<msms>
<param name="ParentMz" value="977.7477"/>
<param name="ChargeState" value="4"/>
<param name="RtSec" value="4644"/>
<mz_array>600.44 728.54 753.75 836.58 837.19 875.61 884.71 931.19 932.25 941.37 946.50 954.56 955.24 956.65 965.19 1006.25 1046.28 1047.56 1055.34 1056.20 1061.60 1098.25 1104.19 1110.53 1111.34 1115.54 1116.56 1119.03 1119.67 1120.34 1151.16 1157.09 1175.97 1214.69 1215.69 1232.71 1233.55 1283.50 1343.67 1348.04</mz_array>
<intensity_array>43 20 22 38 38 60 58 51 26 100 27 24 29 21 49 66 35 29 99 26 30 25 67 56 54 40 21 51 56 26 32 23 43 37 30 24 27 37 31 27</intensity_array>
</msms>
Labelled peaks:
  600.44 y_6
  728.54 y_7
  753.75 y_14++
  836.58 b_14++
  875.61 y_8
  884.71 y_16++
  931.19 b_23+++
  941.37 y_17++
  946.50 y_9
  954.56 b_24+++
  965.19 b_16++
  1047.56 y_10
  1055.34 y_19++
  1115.54 b_9
  1116.56 b_9 13C
  1119.03 y_20++
  1175.97 y_21++
  1214.69 b_10
  1215.69 b_10 13C
  1232.71 y_22++
  1283.50 y_23++
  1343.67 b_11
  1348.04 y_24++
Top candidate: DVILREMEEVETNLQEVIFDHLHATAFQGTPLGR, probability 0.99
Formula: C172H271N47O55S; Theoretical neutral mass: 3906.9574 Da; Precursor error: +1.1 ppm; Explained intensity: 60%; Bonds covered: 17 of 33; Order not fixed by the main ion series: D1-E9, F19-D20, H21-H23, G29-R34

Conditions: Material from Magallana gigas was analysed. The digest was prepared with trypsin. Ions fragmented via CID. MS2 resolution: low (0.5 m/z tolerance).